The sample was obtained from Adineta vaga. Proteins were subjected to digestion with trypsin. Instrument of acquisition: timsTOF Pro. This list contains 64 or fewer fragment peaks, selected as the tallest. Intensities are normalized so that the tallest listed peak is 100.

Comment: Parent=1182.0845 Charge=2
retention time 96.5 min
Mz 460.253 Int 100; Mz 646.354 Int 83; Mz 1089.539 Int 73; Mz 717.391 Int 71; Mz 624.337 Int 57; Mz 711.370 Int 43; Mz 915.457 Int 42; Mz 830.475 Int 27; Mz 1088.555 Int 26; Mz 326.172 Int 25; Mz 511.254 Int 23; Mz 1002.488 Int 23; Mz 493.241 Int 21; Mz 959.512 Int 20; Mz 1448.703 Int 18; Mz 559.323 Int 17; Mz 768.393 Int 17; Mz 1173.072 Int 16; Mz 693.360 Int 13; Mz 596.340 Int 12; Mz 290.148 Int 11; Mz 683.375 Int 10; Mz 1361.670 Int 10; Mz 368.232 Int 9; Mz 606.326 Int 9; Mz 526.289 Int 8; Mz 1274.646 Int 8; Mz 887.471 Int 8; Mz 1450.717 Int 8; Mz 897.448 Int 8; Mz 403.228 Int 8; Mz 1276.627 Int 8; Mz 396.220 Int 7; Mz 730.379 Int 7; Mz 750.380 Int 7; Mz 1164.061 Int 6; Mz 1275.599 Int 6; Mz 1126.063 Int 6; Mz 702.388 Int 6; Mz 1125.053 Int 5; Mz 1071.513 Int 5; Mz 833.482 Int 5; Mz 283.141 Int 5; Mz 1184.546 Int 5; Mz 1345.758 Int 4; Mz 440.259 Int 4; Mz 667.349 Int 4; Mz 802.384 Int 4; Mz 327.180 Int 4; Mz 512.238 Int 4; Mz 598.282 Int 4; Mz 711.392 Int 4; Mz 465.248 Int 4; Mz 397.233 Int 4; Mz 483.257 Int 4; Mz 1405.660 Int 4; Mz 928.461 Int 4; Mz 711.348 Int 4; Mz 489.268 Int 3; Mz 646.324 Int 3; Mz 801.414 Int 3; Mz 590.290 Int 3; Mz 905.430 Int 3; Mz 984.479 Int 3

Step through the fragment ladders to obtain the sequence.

The precursor sits at m/z 1182.0845 with charge 2+, so the neutral mass is 2362.154 Da.

Reading the y ions from the C-terminus, with water plus a proton (19.018) as the start:
y2 290.148: +271.130 = a gap that may be D + R (this step gives no order)
y3 403.228: +113.080 = L/I
y4 460.253: +57.025 = G
y5 559.323: +99.070 = V
y6 646.354: +87.031 = S
y7 717.391: +71.037 = A
y8 830.475: +113.084 = L/I
y9 959.512: +129.037 = E
y10 1088.555: +129.043 = E
y11 1274.646: +186.091 = W
y12 1361.670: +87.024 = S
y13 1448.703: +87.033 = S
Last y -> MH+ (whole peptide): 914.46 = a stretch of undetermined residues

The b ladder begins at 1.007 (a proton) and is read from the N-terminus:
b(n) 283.141: +282.134 = a stretch of undetermined residues
b(n) 396.220: +113.079 = L/I
b(n) 511.254: +115.034 = D
b(n) 624.337: +113.083 = L/I
b(n) 711.370: +87.033 = S
b(n) 768.393: +57.023 = G
b(n) 915.457: +147.064 = F
b(n) 1002.488: +87.031 = S
b(n) 1089.539: +87.051 = S
b(n) 1275.599: +186.060 = W

That gives [282.134]LDLSGFSSWEELASVGL[271.130]; these steps do not settle the rest. Each L may be isoleucine.

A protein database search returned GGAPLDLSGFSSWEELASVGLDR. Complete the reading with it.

GGAP accounts for the 282.134 gap (calc. 282.133).
DR accounts for the 271.130 gap (calc. 271.128).
Total: 2362.144 Da calculated, 2362.154 Da from the precursor.

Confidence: almost certain, 99%
Marked peaks: 283.141 -> b4+, 290.148 -> y2+, 326.172 -> internal PLD, 368.232 -> a5+, 396.220 -> b5+, 403.228 -> y3+, 460.253 -> y4+, 483.257 -> a6+, 493.241 -> b6-H2O+, 511.254 -> b6+, 526.289 -> internal PLDLS, 559.323 -> y5+, 596.340 -> a7+, 606.326 -> b7-H2O+, 624.337 -> b7+, 646.354 -> y6+, 683.375 -> a8+, 693.360 -> b8-H2O+, 711.370 -> b8+, 717.391 -> y7+, 750.380 -> b9-H2O+, 768.393 -> b9+, 830.475 -> y8+, 887.471 -> a10+, 897.448 -> b10-H2O+, 915.457 -> b10+, 959.512 -> y9+, 984.479 -> y18++, 1002.488 -> b11+, 1071.513 -> b12-H2O+, 1088.555 -> y10+, 1089.539 -> b12+, 1125.053 -> y21++, 1173.072 -> prec-H2O++, 1274.646 -> y11+, 1275.599 -> b13+, 1361.670 -> y12+, 1448.703 -> y13+